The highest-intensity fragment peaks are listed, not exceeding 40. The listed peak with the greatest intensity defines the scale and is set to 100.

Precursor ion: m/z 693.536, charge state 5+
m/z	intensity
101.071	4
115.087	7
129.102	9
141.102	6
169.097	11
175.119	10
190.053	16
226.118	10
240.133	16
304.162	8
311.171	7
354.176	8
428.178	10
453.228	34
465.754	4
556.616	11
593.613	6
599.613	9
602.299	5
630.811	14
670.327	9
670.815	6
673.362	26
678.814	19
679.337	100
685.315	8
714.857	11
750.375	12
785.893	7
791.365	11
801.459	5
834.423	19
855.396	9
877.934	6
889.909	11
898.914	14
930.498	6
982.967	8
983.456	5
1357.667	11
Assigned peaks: 101.071: Q immonium; 141.102: AP-CO internal; 169.097: AP internal; 175.119: y1; 190.053: b1; 226.118: QP internal; 240.133: PAA internal; 304.162: y2; 311.171: PAAA internal; 354.176: QPQ internal; 428.178: PGGTD internal; 453.228: y13+++; 465.754: y8++; 556.616: y17+++; 599.613: b16+++; 602.299: y11++; 630.811: y12++; 670.327: y13-H2O++; 673.362: y6; 678.814: b12++; 679.337: y13++; 714.857: y14++; 750.375: y15++; 785.893: y16++; 791.365: b14++; 801.459: y7; 834.423: y17++; 855.396: b15++; 877.934: y18++; 889.909: b16-H2O++; 898.914: b16++; 930.498: y8; 982.967: b18++; 1357.667: y13
Suggested sequence: [Acetyl]-M[Oxidation]EEGGRDKAPVQPQQSPAAAPGGTDEKPSGKER 99%
Mods: acetylation on the N-terminus and oxidation on M1
Chemical formula: C142H231N45O54S
Calculated monoisotopic mass: 3462.6434 Da
Backbone bonds with an ion: 16 of 32
Species: Homo sapiens
Precursor neutral mass: 3462.644 Da
Residues whose order the peaks leave open: E2-Q12, P13-Q14, G23-D25, P28-K31

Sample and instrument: Sample source (organism): Homo sapiens. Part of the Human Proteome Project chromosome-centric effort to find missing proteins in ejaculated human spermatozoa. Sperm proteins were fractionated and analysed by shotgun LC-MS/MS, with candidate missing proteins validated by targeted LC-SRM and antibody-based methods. Digestion enzyme: trypsin. Precursor fragmentation: HCD.